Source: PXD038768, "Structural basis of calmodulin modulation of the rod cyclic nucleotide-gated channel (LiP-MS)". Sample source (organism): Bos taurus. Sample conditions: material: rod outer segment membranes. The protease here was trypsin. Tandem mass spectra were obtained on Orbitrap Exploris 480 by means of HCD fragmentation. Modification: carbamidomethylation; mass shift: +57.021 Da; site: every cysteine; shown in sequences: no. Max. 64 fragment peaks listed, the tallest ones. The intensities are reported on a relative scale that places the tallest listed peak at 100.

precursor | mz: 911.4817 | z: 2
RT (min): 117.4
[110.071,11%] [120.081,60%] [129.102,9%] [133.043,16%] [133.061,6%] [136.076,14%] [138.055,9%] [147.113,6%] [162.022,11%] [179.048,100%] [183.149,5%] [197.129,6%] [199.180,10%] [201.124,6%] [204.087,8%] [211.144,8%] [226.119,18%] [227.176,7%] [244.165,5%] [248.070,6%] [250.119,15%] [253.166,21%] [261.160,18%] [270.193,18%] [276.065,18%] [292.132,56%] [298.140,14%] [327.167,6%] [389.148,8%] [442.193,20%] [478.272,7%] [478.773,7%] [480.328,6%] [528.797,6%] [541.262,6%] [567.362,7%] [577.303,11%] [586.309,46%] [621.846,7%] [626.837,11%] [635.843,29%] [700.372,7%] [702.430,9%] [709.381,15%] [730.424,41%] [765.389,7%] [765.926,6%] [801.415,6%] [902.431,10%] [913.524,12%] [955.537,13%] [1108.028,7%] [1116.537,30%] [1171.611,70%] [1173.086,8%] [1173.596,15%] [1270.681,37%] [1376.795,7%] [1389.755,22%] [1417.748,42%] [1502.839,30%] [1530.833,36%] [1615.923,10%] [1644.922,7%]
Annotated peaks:
ion	m/z
y1 +C	179.05
y2 +I	292.13
b2 +LR	270.19
b4 +PL	480.33
b5 +S	567.36
b6 +Y	730.42
b8 +PQ	955.54
b8++	478.27
b9++ +T	528.80
b10 +D	1171.61
b10++	586.31
b11 +V	1270.68
b11++	635.84
b12 +F	1417.75
b12++	709.38
b13 +L	1530.83
b13++	765.93
b2-NH3	253.17
b10-H2O++	577.30
b11-H2O++	626.84
b12-H2O++	700.37
a6	702.43
a12	1389.76
a13	1502.84
int(PL-CO)	183.15
int(LI-CO)	199.18
int(LS)	201.12
int(PL)	211.14
int(PQ)	226.12
int(LI)	227.18
int(FL)	261.16
int(PQT)	327.17
int(PQTD)	442.19
int(PQTDV)	541.26
Imm-F	120.08
Imm-C(cam)	133.04
Imm-Y	136.08
b8++ iso1	478.77
Suggested sequence: LRPLSYPQTDVFLIC
Estimated confidence: secure, 99%
Error: -0.4 ppm
Explained intensity: 77%
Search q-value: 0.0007
Specificity: one end was not made by the enzyme
Order taken from the database: L1-R2, P3-L4, P7-Q8